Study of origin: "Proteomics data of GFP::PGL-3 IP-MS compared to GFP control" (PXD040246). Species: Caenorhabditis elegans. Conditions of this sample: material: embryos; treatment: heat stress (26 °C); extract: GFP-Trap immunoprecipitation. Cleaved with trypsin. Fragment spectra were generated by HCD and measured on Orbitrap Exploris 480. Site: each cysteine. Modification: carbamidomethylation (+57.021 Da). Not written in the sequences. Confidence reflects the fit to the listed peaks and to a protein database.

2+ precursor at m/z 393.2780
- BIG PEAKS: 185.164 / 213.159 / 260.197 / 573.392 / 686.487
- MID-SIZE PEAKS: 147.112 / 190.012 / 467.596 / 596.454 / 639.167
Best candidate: VIISILK [30%]; or VILSLIK [30%]; or VLLSLLK [30%]
I/L variants: identical fragment masses.
Precursor neutral mass: 784.541 Da
Marked peaks for the leading candidate:
* 147.112 = y1+ +K
* 260.197 = y2+ +L
* 573.392 = y5+ +ISI
* 686.487 = y6+ +I
* 213.159 = b2+ +VI
* 185.164 = a2+